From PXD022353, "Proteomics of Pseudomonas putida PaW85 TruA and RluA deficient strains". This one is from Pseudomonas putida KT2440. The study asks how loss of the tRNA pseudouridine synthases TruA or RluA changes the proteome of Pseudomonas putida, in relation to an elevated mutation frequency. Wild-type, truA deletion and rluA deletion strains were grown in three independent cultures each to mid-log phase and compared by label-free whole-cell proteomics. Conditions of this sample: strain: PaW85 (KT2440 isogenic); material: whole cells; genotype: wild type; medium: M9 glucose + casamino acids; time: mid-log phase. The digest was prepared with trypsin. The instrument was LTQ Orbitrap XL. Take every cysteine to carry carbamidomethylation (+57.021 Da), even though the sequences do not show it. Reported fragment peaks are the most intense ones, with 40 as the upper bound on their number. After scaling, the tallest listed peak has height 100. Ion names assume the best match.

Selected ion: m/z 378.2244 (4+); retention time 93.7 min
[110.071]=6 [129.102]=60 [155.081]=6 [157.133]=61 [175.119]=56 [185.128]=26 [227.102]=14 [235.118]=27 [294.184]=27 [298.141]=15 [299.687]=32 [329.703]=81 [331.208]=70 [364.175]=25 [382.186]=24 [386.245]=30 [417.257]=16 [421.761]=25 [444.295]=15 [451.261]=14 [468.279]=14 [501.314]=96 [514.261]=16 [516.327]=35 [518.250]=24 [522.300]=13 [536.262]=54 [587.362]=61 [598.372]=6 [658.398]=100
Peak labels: 157.133 = int. AL-CO, 175.119 = y(1), 185.128 = int. AL, 227.102 = int. PE, 294.184 = y(5)^2+, 298.141 = int. PEA, 329.703 = y(6)^2+, 386.245 = y(7)^2+, 417.257 = y(3), 421.761 = y(8)^2+, 468.279 = b(4), 516.327 = y(4), 587.362 = y(5), 658.398 = y(6)
Candidates, best first:
1. KLPEAEALAAVNKR (0.99)
Chemical formula: C66H116N20O20
Protein match: Glycine--tRNA ligase beta subunit (glyS, Q88RR9)
Residues: 567-580
Organism: Pseudomonas putida
Observed mass: 1508.868 Da
Residues whose order the peaks leave open: K1-E4, A5-E6, N12-K13